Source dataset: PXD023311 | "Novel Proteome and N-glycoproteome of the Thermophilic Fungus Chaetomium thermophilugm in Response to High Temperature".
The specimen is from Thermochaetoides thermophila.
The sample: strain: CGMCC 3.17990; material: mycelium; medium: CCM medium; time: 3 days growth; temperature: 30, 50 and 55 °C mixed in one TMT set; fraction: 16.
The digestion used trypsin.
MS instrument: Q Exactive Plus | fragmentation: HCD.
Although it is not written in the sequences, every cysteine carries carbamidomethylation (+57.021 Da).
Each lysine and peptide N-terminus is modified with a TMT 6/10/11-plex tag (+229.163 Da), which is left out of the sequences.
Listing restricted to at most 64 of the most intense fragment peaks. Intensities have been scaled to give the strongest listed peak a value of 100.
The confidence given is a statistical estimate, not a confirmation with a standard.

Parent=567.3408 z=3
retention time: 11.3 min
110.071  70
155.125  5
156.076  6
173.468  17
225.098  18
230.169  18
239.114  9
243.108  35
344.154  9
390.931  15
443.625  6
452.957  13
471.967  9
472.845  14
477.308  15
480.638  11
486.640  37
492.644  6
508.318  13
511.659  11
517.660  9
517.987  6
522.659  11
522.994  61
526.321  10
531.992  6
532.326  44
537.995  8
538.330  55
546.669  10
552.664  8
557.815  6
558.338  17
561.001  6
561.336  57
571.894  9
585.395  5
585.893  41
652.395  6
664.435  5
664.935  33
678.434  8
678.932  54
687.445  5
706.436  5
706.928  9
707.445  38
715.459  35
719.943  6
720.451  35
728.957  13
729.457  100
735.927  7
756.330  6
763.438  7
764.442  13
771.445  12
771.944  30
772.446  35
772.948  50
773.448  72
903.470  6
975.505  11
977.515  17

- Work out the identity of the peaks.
  243.11 y2
344.15 y3
756.33 y6
472.85 b2 2+
585.89 b4 2+
678.93 b5 2+
729.46 b6 2+
225.10 y2-H2O
720.45 b6-H2O 2+
561.34 precursor-H2O 3+
110.07 immonium H
230.17 cleaved tag

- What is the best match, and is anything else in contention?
  KKPEWTHS
Posterior probability: 95%

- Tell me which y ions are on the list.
  y2, y3 and y6.

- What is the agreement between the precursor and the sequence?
  Calculated m/z 567.3415 implies an error of -1.2 ppm.